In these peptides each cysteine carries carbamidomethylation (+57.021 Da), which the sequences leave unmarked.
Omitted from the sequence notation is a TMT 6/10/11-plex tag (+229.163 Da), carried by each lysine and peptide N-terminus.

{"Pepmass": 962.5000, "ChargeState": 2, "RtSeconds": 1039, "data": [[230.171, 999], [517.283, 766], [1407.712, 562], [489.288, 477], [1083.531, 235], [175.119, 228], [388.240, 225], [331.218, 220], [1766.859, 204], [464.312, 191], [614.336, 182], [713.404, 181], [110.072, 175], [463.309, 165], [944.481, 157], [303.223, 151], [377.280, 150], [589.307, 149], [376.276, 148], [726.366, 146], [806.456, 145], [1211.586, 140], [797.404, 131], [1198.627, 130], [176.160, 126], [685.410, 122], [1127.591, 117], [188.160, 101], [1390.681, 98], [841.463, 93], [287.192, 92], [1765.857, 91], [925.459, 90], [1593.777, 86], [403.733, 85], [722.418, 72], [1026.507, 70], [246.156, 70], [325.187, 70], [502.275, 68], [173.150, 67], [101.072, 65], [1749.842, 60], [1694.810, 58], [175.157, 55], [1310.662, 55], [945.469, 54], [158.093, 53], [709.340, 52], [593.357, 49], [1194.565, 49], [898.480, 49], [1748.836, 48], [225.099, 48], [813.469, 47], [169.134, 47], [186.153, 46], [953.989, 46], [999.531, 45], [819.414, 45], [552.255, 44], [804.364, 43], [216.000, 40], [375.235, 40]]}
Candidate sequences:
#1 TGEPVQGTQAHSQQAR (confidence 0.99)
Modifications: only the fixed ones | Explained intensity: 73% | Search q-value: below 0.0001 | Source protein: Transforming, acidic coiled-coil containing protein 2 (Tacc2, E9Q8T1) | Taxon: Mus musculus | Measured neutral mass: 1922.985 Da | Stretches of unproven order: none
Identified fragments: 101.07 = Q immonium | 110.07 = H immonium | 158.09 = y1-NH3 | 175.12 = y1 | 225.10 = HS internal | 230.17 = cleaved tag | 246.16 = y2 | 303.22 = a1 | 325.19 = PVQ internal | 331.22 = b1 | 388.24 = b2 | 489.29 = a3 | 502.28 = y4 | 517.28 = b3 | 589.31 = y5 | 614.34 = b4 | 685.41 = a5 | 709.34 = y6-NH3 | 713.40 = b5 | 726.37 = y6 | 797.40 = y7 | 813.47 = a6 | 841.46 = b6 | 898.48 = b7 | 925.46 = y8 | 953.99 = parent-NH3++ | 999.53 = b8 | 1026.51 = y9 | 1083.53 = y10 | 1127.59 = b9 | 1194.57 = y11-NH3 | 1198.63 = b10 | 1211.59 = y11 | 1310.66 = y12 | 1390.68 = y13-NH3 | 1407.71 = y13 | 1593.78 = y15

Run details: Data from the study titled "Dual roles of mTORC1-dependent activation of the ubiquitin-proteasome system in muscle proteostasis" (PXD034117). The biological material was derived from Mus musculus. Sample conditions: material: skeletal muscle. enzyme=trypsin. Spectrometer: Q Exactive HF.